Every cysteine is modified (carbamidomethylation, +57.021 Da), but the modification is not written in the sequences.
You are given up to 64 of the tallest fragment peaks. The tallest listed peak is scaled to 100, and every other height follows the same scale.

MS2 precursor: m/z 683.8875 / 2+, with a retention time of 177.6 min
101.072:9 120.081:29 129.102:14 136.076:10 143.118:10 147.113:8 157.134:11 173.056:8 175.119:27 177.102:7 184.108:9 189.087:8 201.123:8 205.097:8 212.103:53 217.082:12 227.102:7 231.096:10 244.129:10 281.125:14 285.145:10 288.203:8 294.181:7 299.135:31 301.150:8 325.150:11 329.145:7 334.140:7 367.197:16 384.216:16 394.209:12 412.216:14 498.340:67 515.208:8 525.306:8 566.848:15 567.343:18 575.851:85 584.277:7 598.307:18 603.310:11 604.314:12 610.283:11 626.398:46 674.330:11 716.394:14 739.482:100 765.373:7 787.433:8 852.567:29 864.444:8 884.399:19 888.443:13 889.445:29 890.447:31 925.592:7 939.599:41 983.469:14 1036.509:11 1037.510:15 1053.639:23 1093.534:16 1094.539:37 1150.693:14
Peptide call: TDPNSILQPLLR, probability 0.99
Modified residues: none
Chemical formula: C60H103N17O19
Mass error: -0.9 ppm
Explained intensity: 56%
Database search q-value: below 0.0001
Observed mass: 1365.760 Da
Residues whose order the peaks leave open: T1-D2, P9-L10
Fragment ions: imm(Q) at 101.072, y1 at 175.119, internal-PN-CO at 184.108, a2 at 189.087, internal-SI at 201.123, internal-PN at 212.103, b2 at 217.082, internal-PNS-H2O at 281.125, y2 at 288.203, internal-PNS at 299.135, internal-PNSI at 412.216, y4 at 498.340, b5 at 515.208, internal-PNSIL at 525.306, y10-H2O++ at 566.848, y10-NH3++ at 567.343, y10++ at 575.851, b6-H2O at 610.283, y5 at 626.398, y6 at 739.482, y7 at 852.567, y8 at 939.599, y9 at 1053.639, y10 at 1150.693

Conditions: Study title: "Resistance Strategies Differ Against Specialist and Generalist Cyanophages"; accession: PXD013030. The sample: organism: Synechococcus; treatment: cyanophage infection. The proteins underwent trypsin digestion. Setup: Q Exactive, HCD.